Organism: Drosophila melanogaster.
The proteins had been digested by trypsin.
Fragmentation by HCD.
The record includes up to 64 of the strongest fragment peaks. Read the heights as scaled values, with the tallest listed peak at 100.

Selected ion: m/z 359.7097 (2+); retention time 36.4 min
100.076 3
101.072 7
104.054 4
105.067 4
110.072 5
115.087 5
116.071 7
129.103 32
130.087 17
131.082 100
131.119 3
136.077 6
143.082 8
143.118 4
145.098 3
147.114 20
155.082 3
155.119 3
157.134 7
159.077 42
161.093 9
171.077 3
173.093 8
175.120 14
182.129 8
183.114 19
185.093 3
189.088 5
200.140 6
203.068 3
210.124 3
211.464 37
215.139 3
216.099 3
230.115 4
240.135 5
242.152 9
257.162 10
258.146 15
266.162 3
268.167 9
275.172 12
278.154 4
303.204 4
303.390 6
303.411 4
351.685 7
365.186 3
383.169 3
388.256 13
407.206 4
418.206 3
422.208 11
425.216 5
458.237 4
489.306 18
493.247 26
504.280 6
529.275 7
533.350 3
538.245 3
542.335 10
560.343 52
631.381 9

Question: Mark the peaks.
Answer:
- 147.11: y1+ +K
- 275.17: y2+ +Q
- 388.26: y3+ +L
- 489.31: y4+ +T
- 560.34: y5+ +A
- 631.38: y6+ +A
- 159.08: b2+ +SA
- 230.12: b3+ +A
- 129.10: y1-H2O+
- 130.09: y1-NH3+
- 257.16: y2-H2O+
- 258.15: y2-NH3+
- 542.34: y5-H2O+
- 131.08: a2+
- 115.09: int. AA-CO
- 143.08: int. AA
- 145.10: int. AT-CO
- 155.08: int. AT-H2O
- 173.09: int. AT
- 215.14: int. TL
- 242.15: int. LQ
- 101.07: Q immonium

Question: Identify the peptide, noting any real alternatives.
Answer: SAATLQK
Estimated confidence: confident

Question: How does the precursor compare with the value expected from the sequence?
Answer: The theoretical value, m/z 359.7083, yields a relative error of +3.8 ppm.

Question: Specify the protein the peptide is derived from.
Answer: Mitochondrial-processing peptidase subunit beta (UQCR-C1, Q9VFF0), residues 27 to 33.

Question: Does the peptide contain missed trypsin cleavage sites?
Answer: It has none.